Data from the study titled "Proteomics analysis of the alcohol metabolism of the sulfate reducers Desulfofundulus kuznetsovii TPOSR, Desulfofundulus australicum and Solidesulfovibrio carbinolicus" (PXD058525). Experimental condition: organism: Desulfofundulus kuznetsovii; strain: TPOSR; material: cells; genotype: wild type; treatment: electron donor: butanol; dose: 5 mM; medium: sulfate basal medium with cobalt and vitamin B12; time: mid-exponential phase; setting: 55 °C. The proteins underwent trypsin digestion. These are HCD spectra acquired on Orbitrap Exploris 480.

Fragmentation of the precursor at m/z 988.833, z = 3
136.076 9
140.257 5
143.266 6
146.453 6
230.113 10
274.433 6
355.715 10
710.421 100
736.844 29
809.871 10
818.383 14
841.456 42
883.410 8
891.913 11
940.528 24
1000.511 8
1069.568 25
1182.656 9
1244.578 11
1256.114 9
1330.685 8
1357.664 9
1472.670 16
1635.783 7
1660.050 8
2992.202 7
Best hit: ITLGRDNTEEDIDYFLEVMPPIVER (prob. 90%)
Mods: none; Monoisotopic mass: 2963.4586 Da; Share of listed intensity explained: 83%; Cleavages seen: 10 of 24; From protein: Cysteine desulfurase IscS (iscS, A0A1M4Y915); Observed mass: 2963.477 Da
Marked peaks:
136.076 9 imm(Y)
140.257 5 unassigned
143.266 6 unassigned
146.453 6 unassigned
230.113 10 unassigned
274.433 6 unassigned
355.715 10 y6²⁺
710.421 100 y6
736.844 29 b13²⁺
809.871 10 b14-NH3²⁺
818.383 14 b14²⁺
841.456 42 y7
883.410 8 b15-NH3²⁺
891.913 11 b15²⁺
940.528 24 y8
1000.511 8 b9
1069.568 25 y9
1182.656 9 y10
1244.578 11 b11
1256.114 9 unassigned
1330.685 8 unassigned
1357.664 9 b12
1472.670 16 b13
1635.783 7 unassigned
1660.050 8 unassigned
2992.202 7 unassigned